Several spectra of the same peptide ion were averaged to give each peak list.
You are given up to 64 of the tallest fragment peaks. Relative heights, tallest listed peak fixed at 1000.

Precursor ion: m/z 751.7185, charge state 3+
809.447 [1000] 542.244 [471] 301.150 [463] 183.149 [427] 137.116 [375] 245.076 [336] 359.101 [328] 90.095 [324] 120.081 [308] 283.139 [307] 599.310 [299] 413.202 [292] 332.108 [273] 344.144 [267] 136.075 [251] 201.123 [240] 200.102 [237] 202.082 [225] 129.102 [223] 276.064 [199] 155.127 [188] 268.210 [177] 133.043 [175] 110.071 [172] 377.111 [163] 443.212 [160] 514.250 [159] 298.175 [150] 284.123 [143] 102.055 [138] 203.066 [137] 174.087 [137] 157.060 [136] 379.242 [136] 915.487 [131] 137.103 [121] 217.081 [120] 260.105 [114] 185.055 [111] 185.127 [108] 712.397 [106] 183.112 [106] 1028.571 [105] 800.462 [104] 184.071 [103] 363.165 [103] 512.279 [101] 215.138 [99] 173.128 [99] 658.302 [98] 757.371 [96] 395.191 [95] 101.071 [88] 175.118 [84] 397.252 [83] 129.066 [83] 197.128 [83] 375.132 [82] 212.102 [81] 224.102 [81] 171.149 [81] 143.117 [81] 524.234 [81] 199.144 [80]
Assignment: NSVIDEVVVC(cam)DTIPLSDEIK(+8)
Confidence in the match: 0.99
Runners-up: nothing close
Molecular formula: C90[13C]6H161N21[15N]2O36S; Calculated monoisotopic mass: 2252.1337 Da; Bonds covered: 11 of 19; From protein: Ribose-phosphate pyrophosphokinase (prs, P0A717); Protein's organism: Escherichia coli; Order taken from the database: N1-S2, I4-E6, V8-I13
Explained peaks:
809.447 [1000][y7] 542.244 [471][PLSDE internal] 301.150 [463][b3] 183.149 [427][?] 137.116 [375][y1-H2O] 245.076 [336][?] 359.101 [328][C(cam)DT-H2O internal] 90.095 [324][?] 120.081 [308][?] 283.139 [307][b3-H2O] 599.310 [299][y5] 413.202 [292][PLSD internal] 332.108 [273][SDE internal] 344.144 [267][DEV internal] 136.075 [251][?] 201.123 [240][?] 200.102 [237][?] 202.082 [225][b2] 129.102 [223][?] 276.064 [199][?] 155.127 [188][y1] 268.210 [177][y2] 133.043 [175][imm. C(cam)] 110.071 [172][?] 377.111 [163][C(cam)DT internal] 443.212 [160][DEVV internal] 514.250 [159][?] 298.175 [150][PLS internal] 284.123 [143][b3-NH3] 102.055 [138][imm. E] 203.066 [137][?] 174.087 [137][a2] 157.060 [136][?] 379.242 [136][y3-H2O] 915.487 [131][?] 137.103 [121][?] 217.081 [120][?] 260.105 [114][?] 185.055 [111][b2-NH3] 185.127 [108][?] 712.397 [106][y6] 183.112 [106][?] 1028.571 [105][?] 800.462 [104][?] 184.071 [103][b2-H2O] 363.165 [103][?] 512.279 [101][y4] 215.138 [99][?] 173.128 [99][?] 658.302 [98][b6] 757.371 [96][b7] 395.191 [95][?] 101.071 [88][?] 175.118 [84][?] 397.252 [83][y3] 129.066 [83][?] 197.128 [83][?] 375.132 [82][VC(cam)D internal] 212.102 [81][?] 224.102 [81][?] 171.149 [81][?] 143.117 [81][?] 524.234 [81][?] 199.144 [80][?]

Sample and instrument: Origin (species): Escherichia coli. MS/MS fragmentation: HCD.